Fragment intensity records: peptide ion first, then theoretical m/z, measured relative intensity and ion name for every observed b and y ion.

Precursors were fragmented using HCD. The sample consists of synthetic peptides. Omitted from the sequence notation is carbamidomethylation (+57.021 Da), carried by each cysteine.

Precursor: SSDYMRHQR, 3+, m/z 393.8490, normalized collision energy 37
175.12 <100%> [y1]
445.72 <46%> [y6++]
440.24 <34%> [y3]
503.24 <18%> [y7++]
175.07 <16%> [b2]
546.75 <14%> [y8++]
303.18 <13%> [y2]
364.19 <11%> [y5++]
298.67 <5%> [y4++]

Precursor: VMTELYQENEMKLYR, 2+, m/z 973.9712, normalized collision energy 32
1373.65 <100%> [y10]
1210.59 <95%> [y9]
1082.53 <72%> [y8]
953.49 <53%> [y7]
175.12 <38%> [y1]
231.12 <34%> [b2]
451.27 <32%> [y3]
338.18 <30%> [y2]
743.87 <26%> [y11++]
332.16 <26%> [b3]
858.92 <26%> [y13++]
1486.74 <24%> [y11]
461.21 <23%> [b4]
924.44 <22%> [y14++]
574.29 <21%> [b5]
687.33 <20%> [y10++]
839.44 <20%> [y6]
808.39 <11%> [y12++]
579.36 <11%> [y4]
710.40 <10%> [y5]

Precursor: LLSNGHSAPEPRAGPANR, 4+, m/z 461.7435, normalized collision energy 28
539.93 <100%> [y16+++]
419.74 <87%> [y8++]
577.63 <52%> [y17+++]
611.82 <37%> [y12++]
532.78 <20%> [y10++]
568.30 <15%> [y11++]
453.90 <12%> [y13+++]
227.18 <10%> [b2]
708.86 <9%> [y14++]
472.91 <8%> [y14+++]
510.92 <7%> [y15+++]
709.36 <6%> [b7]
680.35 <6%> [y13++]
765.88 <3%> [y15++]
175.12 <2%> [y1]
585.31 <2%> [y6]
514.27 <2%> [y5]
355.52 <1%> [y10+++]
809.40 <1%> [y16++]
484.26 <1%> [y9++]

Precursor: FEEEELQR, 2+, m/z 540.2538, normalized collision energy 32
803.39 <100%> [y6]
277.12 <60%> [b2]
674.35 <34%> [y5]
932.43 <27%> [y7]
545.30 <26%> [y4]
416.26 <24%> [y3]
175.12 <20%> [y1]
303.18 <18%> [y2]
406.16 <6%> [b3]
535.20 <1%> [b4]
402.20 <1%> [y6++]
664.25 <1%> [b5]
466.72 <1%> [y7++]
337.68 <1%> [y5++]
273.16 <1%> [y4++]

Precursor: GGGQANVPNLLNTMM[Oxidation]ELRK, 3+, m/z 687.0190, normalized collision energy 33
738.39 <100%> [y12++]
1038.51 <24%> [y8]
787.92 <15%> [y13++]
1151.59 <15%> [y9]
300.13 <12%> [b4]
924.46 <12%> [y7]
880.46 <11%> [y15++]
689.86 <9%> [y11++]
172.07 <8%> [b3]
147.11 <8%> [y1]
1475.77 <8%> [y12]
632.84 <7%> [y10++]
371.17 <7%> [b5]
545.34 <7%> [y4]
115.05 <5%> [b2]
823.42 <5%> [y6]
584.28 <3%> [b7]
844.94 <3%> [y14++]
303.21 <3%> [y2]
416.30 <2%> [y3]
1264.68 <2%> [y10]
1378.72 <2%> [y11]
485.21 <2%> [b6]

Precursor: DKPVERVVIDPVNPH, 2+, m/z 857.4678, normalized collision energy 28
253.13 <100%> [y2]
563.29 <90%> [y5]
1151.64 <89%> [b10]
1461.81 <55%> [b13]
799.95 <42%> [y14++]
156.08 <22%> [y1]
1036.61 <22%> [b9]
367.17 <19%> [y3]
1347.76 <19%> [b12]
735.91 <19%> [y13++]
731.41 <16%> [b13++]
678.32 <8%> [y6]
779.93 <6%> [b14++]
923.53 <6%> [b8]
674.39 <5%> [b12++]
576.32 <4%> [b10++]
466.24 <2%> [y4]
624.85 <2%> [b11++]
725.39 <1%> [b6]